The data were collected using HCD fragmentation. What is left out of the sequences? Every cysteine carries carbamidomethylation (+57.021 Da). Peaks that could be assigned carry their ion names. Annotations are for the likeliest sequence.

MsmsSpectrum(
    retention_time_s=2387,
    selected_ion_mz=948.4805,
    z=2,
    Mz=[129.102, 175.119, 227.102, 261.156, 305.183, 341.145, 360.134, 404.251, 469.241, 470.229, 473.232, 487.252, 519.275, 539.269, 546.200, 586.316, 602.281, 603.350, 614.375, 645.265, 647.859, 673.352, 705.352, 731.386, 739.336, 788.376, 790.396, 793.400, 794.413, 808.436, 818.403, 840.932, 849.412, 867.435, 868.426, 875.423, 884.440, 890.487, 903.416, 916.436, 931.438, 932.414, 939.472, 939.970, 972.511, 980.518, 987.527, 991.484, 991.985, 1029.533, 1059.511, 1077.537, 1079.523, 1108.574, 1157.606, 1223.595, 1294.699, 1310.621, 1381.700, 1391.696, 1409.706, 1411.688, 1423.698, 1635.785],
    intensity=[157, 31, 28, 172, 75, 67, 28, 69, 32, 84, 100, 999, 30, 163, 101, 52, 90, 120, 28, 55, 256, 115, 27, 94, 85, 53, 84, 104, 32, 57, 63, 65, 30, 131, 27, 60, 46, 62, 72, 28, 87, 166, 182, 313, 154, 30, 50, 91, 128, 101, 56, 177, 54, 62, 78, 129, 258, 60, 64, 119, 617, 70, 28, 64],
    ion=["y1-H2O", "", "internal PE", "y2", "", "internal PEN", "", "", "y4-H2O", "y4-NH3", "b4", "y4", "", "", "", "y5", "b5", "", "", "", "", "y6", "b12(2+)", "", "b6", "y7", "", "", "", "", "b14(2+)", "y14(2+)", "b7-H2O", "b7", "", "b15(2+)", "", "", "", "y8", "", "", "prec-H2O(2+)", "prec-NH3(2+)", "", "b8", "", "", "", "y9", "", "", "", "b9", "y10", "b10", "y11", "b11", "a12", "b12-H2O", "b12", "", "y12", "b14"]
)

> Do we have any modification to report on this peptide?
No reportable modification.

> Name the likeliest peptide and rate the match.
TNKEEHKLQDSVPENK (99%)

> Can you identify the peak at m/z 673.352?
m/z 673.352 represents y6, namely the last 6 residues (SVPENK), charge 1+.

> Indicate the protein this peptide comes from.
Proliferation marker protein Ki-67 (MKI67, P46013), residues 3072 to 3087.

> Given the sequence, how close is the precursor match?
The error is +4.2 ppm relative to the theoretical m/z of 948.4765.